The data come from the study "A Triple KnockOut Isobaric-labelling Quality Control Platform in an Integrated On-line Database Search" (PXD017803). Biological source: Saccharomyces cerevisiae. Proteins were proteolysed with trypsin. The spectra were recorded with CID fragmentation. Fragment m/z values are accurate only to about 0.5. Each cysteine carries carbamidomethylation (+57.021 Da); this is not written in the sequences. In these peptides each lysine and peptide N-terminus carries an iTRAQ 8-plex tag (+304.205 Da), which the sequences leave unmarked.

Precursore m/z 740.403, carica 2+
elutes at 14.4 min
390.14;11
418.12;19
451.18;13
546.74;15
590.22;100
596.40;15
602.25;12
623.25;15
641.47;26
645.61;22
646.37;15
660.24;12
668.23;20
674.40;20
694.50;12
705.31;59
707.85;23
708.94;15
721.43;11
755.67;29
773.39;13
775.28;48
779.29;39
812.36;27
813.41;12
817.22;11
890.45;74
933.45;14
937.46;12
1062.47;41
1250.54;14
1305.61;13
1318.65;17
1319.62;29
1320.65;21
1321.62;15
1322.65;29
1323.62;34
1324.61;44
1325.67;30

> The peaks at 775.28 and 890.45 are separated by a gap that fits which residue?
It works out to 115.17, which fits aspartate (D) (residue mass 115.03).

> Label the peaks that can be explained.
  590.22 y5
  705.31 y6
  933.45 y8
  1062.47 y9
  418.12 b1
  660.24 b3
  775.28 b4
  890.45 b5
  1305.61 b9
  390.14 a1

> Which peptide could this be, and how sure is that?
{"IEIDDSTNLR": "confident"}

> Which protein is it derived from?
Putative glucokinase-2 (EMI2, Q04409), residues 376 to 385.

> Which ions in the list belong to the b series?
b1, b3, b4, b5 and b9.

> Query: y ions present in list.
y5, y6, y8 and y9.

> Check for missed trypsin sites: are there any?
Zero missed sites.